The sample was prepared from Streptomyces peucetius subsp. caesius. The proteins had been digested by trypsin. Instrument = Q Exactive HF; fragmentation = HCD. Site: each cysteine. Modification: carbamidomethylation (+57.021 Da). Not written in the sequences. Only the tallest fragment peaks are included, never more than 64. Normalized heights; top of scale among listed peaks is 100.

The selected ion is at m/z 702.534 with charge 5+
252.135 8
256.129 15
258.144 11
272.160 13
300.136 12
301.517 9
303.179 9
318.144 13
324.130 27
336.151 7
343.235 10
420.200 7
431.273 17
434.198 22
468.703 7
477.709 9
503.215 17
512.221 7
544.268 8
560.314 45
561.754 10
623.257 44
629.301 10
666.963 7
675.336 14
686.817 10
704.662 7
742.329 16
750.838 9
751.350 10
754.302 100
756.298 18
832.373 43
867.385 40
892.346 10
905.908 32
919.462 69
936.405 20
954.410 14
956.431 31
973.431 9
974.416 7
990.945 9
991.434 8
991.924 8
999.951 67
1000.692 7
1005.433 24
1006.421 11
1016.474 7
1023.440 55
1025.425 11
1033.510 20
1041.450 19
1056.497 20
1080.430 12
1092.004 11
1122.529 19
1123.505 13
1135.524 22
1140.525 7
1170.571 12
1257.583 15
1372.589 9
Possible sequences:
1. DAHPMAMLSSVVSALSTFYQDSHNPFDEKQR (secure)
Mods: none; Organism: Streptomyces peucetius; Neutral mass: 3507.634 Da; Residues whose order the peaks leave open: D1-H3, P4-A6, P25-F26, Q30-R31
Peak identities:
258.144	int(EK)
272.160	int(SAL)
300.136	int(PMA)
303.179	y2
324.130	b3
431.273	y3
434.198	b8++
468.703	b9-H2O++
477.709	b9++
512.221	b10-H2O++
560.314	y4
561.754	b11-H2O++
623.257	b6
629.301	y10++
666.963	y16+++
675.336	y5
686.817	y11++
704.662	y17+++
742.329	y12-NH3++
750.838	y12++
754.302	b7
832.373	y13++
867.385	b8
905.908	y14++
919.462	y7
936.405	b9-H2O
954.410	b9
956.431	y15++
990.945	y16-H2O++
991.434	y16-NH3++
999.951	y16++
1016.474	y8-NH3
1023.440	b10-H2O
1033.510	y8
1041.450	b10
1056.497	y17++
1092.004	y18++
1122.529	b11-H2O
1135.524	y19++
1140.525	b11
1170.571	y9
1257.583	y10